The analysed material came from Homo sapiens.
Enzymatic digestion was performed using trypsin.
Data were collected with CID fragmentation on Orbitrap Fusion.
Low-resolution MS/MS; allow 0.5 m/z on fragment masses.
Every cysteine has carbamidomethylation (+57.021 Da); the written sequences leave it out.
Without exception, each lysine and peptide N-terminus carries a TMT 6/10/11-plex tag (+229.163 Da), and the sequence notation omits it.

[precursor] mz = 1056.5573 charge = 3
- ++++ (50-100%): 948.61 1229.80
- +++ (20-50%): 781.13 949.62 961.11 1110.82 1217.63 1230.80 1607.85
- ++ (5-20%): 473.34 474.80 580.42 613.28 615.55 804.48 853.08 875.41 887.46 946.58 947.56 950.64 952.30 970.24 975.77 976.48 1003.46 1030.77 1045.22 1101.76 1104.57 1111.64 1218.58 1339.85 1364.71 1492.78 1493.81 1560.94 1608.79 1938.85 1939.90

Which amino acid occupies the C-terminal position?
K (lysine).

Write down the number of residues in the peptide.
25 residues in total.

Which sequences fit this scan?
NECLEAGTLFQDPSFPAIPSALGFK
Est. probability: 99%
Not ruled out: -

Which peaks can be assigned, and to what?
948.61 [y7+]; 1229.80 [y10+]; 961.11 [b15-H2O++]; 1110.82 [b18++]; 949.62 [y7+ iso1]; 781.13 [y13++]; 1230.80 [y10+ iso1]; 1607.85 [b12+]; 1217.63 [b9+]; 1045.22 [b17-H2O++]; 615.55 [y10++]; 1492.78 [b11+]; 1608.79 [b12+ iso1]; 946.58 [b6+]; 1218.58 [b9+ iso1]; 473.34 [b2+]; 875.41 [b5+]; 1003.46 [b7+]; 1101.76 [b18-H2O++]; 1938.85 [b15+]; 1364.71 [b10+]; 1104.57 [b8+]; 853.08 [b13++]; 580.42 [y3+]; 970.24 [b15++]; 474.80 [y7++]; 1939.90 [b15+ iso1]; 1560.94 [y13+]; 1493.81 [b11+ iso1]; 887.46 [b14-H2O++]; 976.48 [y16++]; 804.48 [b12++]; 947.56 [b6+ iso1]

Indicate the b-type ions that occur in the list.
b2, b5, b6, b7, b8, b9, b10, b11, b12, b13, b15 and b18.

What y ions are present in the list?
y3, y7, y10, y13 and y16.